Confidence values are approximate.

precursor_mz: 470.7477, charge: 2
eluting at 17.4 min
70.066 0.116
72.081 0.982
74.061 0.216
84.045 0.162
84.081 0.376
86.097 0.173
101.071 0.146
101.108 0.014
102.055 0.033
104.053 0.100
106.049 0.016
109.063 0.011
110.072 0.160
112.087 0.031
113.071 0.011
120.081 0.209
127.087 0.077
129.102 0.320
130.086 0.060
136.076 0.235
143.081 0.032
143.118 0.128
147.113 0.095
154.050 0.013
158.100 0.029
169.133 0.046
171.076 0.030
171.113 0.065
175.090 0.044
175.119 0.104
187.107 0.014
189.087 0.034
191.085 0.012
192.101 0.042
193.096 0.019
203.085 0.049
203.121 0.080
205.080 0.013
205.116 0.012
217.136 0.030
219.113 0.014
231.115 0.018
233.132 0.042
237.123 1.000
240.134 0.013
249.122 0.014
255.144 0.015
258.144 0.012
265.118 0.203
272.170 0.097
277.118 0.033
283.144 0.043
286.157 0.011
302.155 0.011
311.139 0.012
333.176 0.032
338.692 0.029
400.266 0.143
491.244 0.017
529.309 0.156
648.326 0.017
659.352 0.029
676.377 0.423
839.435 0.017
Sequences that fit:
  TYFEKPR (firm)
Mods: none
Mass error: -0.6 ppm
From protein: Phospho-2-dehydro-3-deoxyheptonate aldolase, Trp-sensitive (aroH, Q8X5W4)
Precursor neutral mass: 939.481 Da
Identified fragments:
70.066 0.116 <imm. P>
72.081 0.982 <?>
74.061 0.216 <a1>
84.045 0.162 <imm. E-H2O>
84.081 0.376 <imm. K-NH3>
86.097 0.173 <?>
101.071 0.146 <?>
101.108 0.014 <imm. K>
102.055 0.033 <imm. E>
104.053 0.100 <?>
106.049 0.016 <?>
109.063 0.011 <?>
110.072 0.160 <?>
112.087 0.031 <imm. R-NH3>
113.071 0.011 <?>
120.081 0.209 <imm. F>
127.087 0.077 <?>
129.102 0.320 <?>
130.086 0.060 <?>
136.076 0.235 <imm. Y>
143.081 0.032 <?>
143.118 0.128 <?>
147.113 0.095 <?>
154.050 0.013 <?>
158.100 0.029 <?>
169.133 0.046 <?>
171.076 0.030 <?>
171.113 0.065 <?>
175.090 0.044 <?>
175.119 0.104 <y1>
187.107 0.014 <?>
189.087 0.034 <?>
191.085 0.012 <?>
192.101 0.042 <?>
193.096 0.019 <?>
203.085 0.049 <?>
203.121 0.080 <?>
205.080 0.013 <?>
205.116 0.012 <?>
217.136 0.030 <?>
219.113 0.014 <?>
231.115 0.018 <?>
233.132 0.042 <?>
237.123 1.000 <a2>
240.134 0.013 <int. EK-H2O>
249.122 0.014 <int. FE-CO>
255.144 0.015 <y2-NH3>
258.144 0.012 <int. EK>
265.118 0.203 <b2>
272.170 0.097 <y2>
277.118 0.033 <int. FE>
283.144 0.043 <int. YF-CO>
286.157 0.011 <?>
302.155 0.011 <?>
311.139 0.012 <int. YF>
333.176 0.032 <?>
338.692 0.029 <y5^2>
400.266 0.143 <y3>
491.244 0.017 <?>
529.309 0.156 <y4>
648.326 0.017 <?>
659.352 0.029 <y5-NH3>
676.377 0.423 <y5>
839.435 0.017 <y6>

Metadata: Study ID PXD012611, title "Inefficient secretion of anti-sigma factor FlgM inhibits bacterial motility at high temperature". Source species: Escherichia coli. Conditions of this sample: run type: fraction series; material: cells; pool: peptides of all growth temperatures (37°C and 42°C); extract: high pH reversed-phase peptide fraction. The proteins had been digested by trypsin. Run on Q Exactive.